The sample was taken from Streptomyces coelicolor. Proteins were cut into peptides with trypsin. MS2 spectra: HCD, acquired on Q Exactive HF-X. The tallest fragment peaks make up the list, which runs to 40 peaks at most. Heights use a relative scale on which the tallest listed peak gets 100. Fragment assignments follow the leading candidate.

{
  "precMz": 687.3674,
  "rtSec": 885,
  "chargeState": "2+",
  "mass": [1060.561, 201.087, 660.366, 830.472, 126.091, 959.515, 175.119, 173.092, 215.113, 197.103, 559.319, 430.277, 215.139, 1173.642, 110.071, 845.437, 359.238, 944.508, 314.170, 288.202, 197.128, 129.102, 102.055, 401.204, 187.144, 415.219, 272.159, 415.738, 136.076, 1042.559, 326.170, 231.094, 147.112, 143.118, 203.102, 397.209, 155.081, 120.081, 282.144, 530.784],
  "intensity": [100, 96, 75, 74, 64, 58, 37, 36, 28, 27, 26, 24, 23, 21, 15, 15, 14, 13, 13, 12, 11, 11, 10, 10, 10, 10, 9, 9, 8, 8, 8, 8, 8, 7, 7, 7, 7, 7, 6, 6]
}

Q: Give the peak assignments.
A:
ion	m/z
y1 +R	175.119
y2 +I	288.202
y3 +A	359.238
y4 +A	430.277
y5 +E	559.319
y6 +T	660.366
y7 +K[+42.0106]	830.472
y7 2+	415.738
y8 +E	959.515
y9 +T	1060.561
y9 2+	530.784
y10 +I	1173.642
b2 +AE	201.087
b3 +I	314.170
b4 +T	415.219
y9-H2O	1042.559
b4-H2O	397.209
a2	173.092
int IT-CO	187.144
int IT-H2O	197.128
int IT	215.139
int K[+42.0106]T	272.159
int TEK[+42.0106]	401.204
imm E	102.055
imm K(ac)-NH3	126.091
imm K(ac)	143.118

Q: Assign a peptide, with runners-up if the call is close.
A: AEITEK[+42.0106]TEAAIR
Confidence in the match: 99%

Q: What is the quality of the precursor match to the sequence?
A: The mass error is +0.3 ppm, as the calculated m/z is 687.3672.